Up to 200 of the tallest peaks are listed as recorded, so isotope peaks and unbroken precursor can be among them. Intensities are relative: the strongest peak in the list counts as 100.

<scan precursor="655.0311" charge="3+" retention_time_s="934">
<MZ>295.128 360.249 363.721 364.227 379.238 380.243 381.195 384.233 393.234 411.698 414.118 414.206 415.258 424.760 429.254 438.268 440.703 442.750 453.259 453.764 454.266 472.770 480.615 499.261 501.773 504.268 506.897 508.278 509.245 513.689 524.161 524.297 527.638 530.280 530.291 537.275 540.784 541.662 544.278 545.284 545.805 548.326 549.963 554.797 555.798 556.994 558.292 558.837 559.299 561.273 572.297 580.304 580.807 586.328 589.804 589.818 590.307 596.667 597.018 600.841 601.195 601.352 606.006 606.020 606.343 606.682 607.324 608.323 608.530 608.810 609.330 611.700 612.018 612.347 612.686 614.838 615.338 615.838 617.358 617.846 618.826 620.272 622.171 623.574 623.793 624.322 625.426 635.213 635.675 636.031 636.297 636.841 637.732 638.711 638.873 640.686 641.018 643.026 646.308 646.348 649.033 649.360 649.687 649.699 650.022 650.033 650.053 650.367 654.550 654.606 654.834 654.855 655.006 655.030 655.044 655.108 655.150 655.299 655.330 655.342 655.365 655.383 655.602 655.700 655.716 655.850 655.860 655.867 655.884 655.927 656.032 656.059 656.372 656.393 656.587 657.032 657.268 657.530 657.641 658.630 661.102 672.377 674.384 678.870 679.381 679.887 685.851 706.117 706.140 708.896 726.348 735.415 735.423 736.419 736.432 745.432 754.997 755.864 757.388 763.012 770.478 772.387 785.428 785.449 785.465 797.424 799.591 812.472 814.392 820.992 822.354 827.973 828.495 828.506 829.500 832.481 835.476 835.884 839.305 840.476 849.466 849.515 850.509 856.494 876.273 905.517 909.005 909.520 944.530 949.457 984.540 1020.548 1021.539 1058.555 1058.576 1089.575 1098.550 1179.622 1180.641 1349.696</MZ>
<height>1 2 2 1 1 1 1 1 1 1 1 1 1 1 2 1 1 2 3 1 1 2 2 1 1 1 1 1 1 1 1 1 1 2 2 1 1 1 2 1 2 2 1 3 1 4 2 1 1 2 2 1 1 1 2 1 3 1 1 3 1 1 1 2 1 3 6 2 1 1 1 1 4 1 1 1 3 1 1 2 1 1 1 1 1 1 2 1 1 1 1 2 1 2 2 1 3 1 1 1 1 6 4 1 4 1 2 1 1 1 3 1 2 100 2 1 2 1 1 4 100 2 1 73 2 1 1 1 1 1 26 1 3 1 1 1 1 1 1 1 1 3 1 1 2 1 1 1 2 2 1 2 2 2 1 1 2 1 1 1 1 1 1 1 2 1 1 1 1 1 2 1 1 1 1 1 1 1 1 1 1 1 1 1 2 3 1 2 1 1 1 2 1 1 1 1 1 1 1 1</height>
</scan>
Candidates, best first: {"RTQGTKIASDGLKGRVFE": 0.99}
Mods: none
Chemical formula: C84H143N27O27
Share of listed intensity explained: 28%
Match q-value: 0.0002
Protein's organism: Mus musculus
Neutral mass: 1962.071 Da
What each peak is: 295.128 [y2]; 607.324 [y5]; 735.415 [y6]; 424.760 [y7++]; 905.517 [y8]; 453.259 [y8++]; 1020.548 [y9]; 589.818 [y11++]; 646.348 [y12++]; 544.278 [b5]; 672.377 [b6]; 785.465 [b7]; 393.234 [b7++]; 856.494 [b8]; 1058.576 [b10]; 558.292 [b11++]; 614.838 [b12++]; 678.870 [b13++]; 785.449 [b15++]; 501.773 [y9-H2O++]; 1089.575 [y10-H2O]; 384.233 [b7-H2O++]; 1098.550 [b11-NH3]; 828.506 [a8]; 649.033 [prec-H2O+++]; 649.360 [prec-NH3+++]; 655.030 [prec+++]; 453.764 [y8++ 13C]; 454.266 [y8++ 13C2]; 545.284 [b5 13C]; 608.323 [y5 13C]; 609.330 [y5 13C2]; 649.699 [prec-NH3+++ 13C]; 650.033 [prec-NH3+++ 13C2]; 650.367 [prec-NH3+++ 13C3]; 736.419 [y6 13C]

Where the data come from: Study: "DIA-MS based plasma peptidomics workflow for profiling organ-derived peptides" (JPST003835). Derived from Mus musculus. Sample conditions: material: liver; extract: endogenous peptide extract. Undigested sample; no protease applied. These spectra were measured on timsTOF HT.